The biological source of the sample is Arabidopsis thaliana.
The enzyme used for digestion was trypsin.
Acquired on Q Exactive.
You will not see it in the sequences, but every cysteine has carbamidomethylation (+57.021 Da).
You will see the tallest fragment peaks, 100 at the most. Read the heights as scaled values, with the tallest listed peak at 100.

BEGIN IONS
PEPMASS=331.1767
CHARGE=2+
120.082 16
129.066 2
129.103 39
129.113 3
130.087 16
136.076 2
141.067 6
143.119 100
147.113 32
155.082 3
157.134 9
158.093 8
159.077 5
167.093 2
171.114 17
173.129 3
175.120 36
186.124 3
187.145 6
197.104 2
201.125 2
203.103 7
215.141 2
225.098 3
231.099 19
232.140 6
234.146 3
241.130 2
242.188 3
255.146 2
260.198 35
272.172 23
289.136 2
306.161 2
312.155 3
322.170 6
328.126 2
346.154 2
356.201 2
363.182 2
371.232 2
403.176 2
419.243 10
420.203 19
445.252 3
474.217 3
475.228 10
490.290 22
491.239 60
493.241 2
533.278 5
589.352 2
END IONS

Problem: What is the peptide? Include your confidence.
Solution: GIAGGMR
Probability correct: 98%
Could also be: none

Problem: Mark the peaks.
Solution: 129.066 internal AG; 129.113 imm(R); 143.119 a2; 158.093 y1-NH3; 171.114 b2; 175.120 y1; 289.136 y2-NH3; 306.161 y2; 322.170 prec-H2O++; 346.154 y3-NH3; 363.182 y3; 403.176 y4-NH3; 420.203 y4; 474.217 y5-NH3; 491.239 y5

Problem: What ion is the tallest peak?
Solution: Assignment for m/z 143.119: a2, i.e. the first 2 residues (GI), charge 1+, minus CO.